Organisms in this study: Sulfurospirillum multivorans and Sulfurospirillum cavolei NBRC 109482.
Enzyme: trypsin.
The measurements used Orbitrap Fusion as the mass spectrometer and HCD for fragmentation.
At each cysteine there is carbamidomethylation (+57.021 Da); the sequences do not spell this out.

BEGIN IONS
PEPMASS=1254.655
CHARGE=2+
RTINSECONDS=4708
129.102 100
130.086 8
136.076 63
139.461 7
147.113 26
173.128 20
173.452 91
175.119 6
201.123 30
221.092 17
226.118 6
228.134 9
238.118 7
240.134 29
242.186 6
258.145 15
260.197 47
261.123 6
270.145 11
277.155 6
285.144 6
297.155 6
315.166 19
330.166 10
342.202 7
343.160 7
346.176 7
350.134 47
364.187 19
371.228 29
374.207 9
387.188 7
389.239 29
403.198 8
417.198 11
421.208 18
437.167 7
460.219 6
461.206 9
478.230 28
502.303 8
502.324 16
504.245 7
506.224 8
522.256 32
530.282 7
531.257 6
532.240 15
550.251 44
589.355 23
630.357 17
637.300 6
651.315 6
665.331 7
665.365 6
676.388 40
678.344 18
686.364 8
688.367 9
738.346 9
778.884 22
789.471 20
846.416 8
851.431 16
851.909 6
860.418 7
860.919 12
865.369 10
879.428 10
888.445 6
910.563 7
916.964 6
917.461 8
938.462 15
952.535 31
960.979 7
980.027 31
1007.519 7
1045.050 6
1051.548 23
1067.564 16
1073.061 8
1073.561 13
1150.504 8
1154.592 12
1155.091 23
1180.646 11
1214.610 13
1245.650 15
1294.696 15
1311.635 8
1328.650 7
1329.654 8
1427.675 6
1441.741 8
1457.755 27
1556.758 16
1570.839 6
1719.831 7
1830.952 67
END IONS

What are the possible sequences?
SLYGEKPYLYNLDYLSSIEIK - secure, 99%

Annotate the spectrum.
y1-H2O+ (129.102), y1-NH3+ (130.086), imm Y (136.076), y1+ (147.113), a2+ (173.128), b2+ (201.123), int YG (221.092), int NL (228.134), int EK-H2O (240.134), y2-H2O+ (242.186), int EK (258.145), y2+ (260.197), int PY (261.123), int LY (277.155), int GEK-H2O (297.155), int GEK (315.166), int SIE (330.166), int NLD (343.160), b3-H2O+ (346.176), int YGE (350.134), b3+ (364.187), y3-H2O+ (371.228), int PYL (374.207), y3+ (389.239), b4-H2O+ (403.198), int SSIE (417.198), b4+ (421.208), int YGEK (478.230), int KPYL (502.303), y4+ (502.324), int YNLD (506.224), a5+ (522.256), b5-H2O+ (532.240), b5+ (550.251), y5+ (589.355), int PYLYN (651.315), y6+ (676.388), b6+ (678.344), b13++ (778.884), y7+ (789.471), b14-NH3++ (851.909), b14++ (860.418), b14++ iso1 (860.919), b15++ (916.964), b15++ iso1 (917.461), b8+ (938.462), y8+ (952.535), y16++ (980.027), b9+ (1051.548), y9+ (1067.564), y18++ (1073.061), y18++ iso1 (1073.561), y19++ (1154.592), y19++ iso1 (1155.091), y10+ (1180.646), b10+ (1214.610), parent-H2O++ (1245.650), y11+ (1294.696), b11-NH3+ (1311.635), b11+ (1328.650), b11+ iso1 (1329.654), b12+ (1441.741), y12+ (1457.755), b13+ (1556.758), y13+ (1570.839), b14+ (1719.831), y15+ (1830.952)

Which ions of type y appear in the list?
y1, y2, y3, y4, y5, y6, y7, y8, y9, y10, y11, y12, y13, y15, y16, y18 and y19.

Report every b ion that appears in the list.
b2, b3, b4, b5, b6, b8, b9, b10, b11, b12, b13, b14 and b15.